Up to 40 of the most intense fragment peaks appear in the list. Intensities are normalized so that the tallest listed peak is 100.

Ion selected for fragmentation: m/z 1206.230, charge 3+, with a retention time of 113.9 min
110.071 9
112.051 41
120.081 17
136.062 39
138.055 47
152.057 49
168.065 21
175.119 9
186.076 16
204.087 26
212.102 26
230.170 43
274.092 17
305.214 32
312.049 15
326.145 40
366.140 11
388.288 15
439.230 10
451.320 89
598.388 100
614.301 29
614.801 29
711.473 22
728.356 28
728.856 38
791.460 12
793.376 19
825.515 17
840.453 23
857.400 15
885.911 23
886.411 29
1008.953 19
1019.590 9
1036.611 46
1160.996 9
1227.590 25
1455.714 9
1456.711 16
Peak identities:
- 120.081: F immonium
- 212.102: internal PN
- 305.214: whole tag
- 326.145: internal PNN
- 439.230: internal PNNI
- 451.320: y1
- 598.388: y2
- 614.301: b8++
- 614.801: b8++ isotope
- 711.473: y3
- 728.356: b10++
- 728.856: b10++ isotope
- 825.515: y4
- 840.453: b4
- 857.400: b12++
- 885.911: b13++
- 886.411: b13++ isotope
- 1019.590: y6-NH3
- 1036.611: y6
- 1227.590: b8
- 1455.714: b10
Best candidate: [TMTpro]-TRYDSGQDLDEEGMNMGDFDPNNIFK[TMTpro] (probable, 90%)
Cleavages seen: 10 of 25; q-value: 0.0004; Source protein: DnaJ homolog subfamily C member 7 (DNAJC7, Q99615); Residues: 445-470; Precursor neutral mass: 3615.668 Da; Stretches of unproven order: T1-D4, S5-D8, L9-D10, M14-D20, P21-N22

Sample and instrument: The sample was sourced from Homo sapiens. Peptides were generated by digestion with trypsin. The mass spectrometer used was Orbitrap Exploris 480, with HCD as the fragmentation method.